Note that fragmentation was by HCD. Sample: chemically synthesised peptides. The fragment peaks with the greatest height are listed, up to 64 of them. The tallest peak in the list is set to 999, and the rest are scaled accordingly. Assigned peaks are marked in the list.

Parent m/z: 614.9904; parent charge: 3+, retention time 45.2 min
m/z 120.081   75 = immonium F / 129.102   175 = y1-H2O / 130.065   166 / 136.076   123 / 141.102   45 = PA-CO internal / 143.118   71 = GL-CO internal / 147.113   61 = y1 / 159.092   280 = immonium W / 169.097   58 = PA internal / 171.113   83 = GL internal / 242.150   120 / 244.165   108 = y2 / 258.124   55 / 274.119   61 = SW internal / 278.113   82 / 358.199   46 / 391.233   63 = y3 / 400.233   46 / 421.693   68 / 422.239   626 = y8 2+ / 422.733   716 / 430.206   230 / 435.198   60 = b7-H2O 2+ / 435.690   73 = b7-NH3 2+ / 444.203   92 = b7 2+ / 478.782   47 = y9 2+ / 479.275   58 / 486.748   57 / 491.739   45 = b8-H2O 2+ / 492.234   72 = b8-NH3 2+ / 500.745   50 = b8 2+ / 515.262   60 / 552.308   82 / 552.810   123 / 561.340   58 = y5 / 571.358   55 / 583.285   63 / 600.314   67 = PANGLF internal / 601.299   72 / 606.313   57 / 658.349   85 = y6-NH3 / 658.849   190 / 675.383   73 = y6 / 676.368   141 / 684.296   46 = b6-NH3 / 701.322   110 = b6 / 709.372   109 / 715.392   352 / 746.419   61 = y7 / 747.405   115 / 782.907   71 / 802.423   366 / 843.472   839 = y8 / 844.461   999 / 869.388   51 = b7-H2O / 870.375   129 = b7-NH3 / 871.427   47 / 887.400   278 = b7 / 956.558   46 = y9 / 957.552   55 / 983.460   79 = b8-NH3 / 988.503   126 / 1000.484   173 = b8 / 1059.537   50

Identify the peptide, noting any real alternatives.
  DKQQNSWLPANGLFPK	0.99

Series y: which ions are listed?
y1, y2, y3, y5, y6, y7, y8 and y9.

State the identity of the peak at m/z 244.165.
What appears at m/z 244.165 is y2, namely the last 2 residues (PK), charge 1+.

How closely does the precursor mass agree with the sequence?
Using the theoretical m/z of 614.9881, one obtains an error of +3.8 ppm.

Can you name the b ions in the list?
b6, b7 and b8.